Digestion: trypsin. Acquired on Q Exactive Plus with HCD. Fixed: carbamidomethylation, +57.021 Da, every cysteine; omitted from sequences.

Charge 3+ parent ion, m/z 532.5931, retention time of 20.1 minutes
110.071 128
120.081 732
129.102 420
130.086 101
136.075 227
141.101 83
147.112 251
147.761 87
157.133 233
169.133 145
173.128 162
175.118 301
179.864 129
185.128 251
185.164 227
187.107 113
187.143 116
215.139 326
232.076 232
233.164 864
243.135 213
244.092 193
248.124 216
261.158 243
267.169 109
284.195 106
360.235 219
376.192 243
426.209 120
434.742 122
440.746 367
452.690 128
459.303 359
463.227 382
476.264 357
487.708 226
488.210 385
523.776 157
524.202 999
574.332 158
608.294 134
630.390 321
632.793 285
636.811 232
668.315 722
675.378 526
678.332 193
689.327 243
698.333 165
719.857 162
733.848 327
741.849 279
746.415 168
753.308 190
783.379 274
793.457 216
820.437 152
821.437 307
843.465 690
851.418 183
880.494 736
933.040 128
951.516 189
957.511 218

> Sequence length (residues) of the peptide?
14 residues.

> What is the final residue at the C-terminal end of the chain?
The residue is arginine (R).

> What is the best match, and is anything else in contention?
LFACM(+15.99)NPATDVGKR (prob. 99%)

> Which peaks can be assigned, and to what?
233.164 (a(2)), 120.081 (imm. F), 668.315 (y(12) 2+), 843.465 (y(8)), 675.378 (y(6)), 459.303 (y(4)), 175.118 (y(1)), 632.793 (y(11) 2+), 741.849 (y(13) 2+), 261.158 (b(2)), 360.235 (y(3)), 957.511 (y(9)), 753.308 (b(6)), 746.415 (y(7)), 574.332 (y(5))

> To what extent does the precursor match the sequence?
Computed m/z 532.5938, giving -1.3 ppm error.

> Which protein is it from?
Midasin (MDN1, Q9NU22), residues 879 to 892.

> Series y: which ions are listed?
y1, y3, y4, y5, y6, y7, y8, y9, y11, y12 and y13.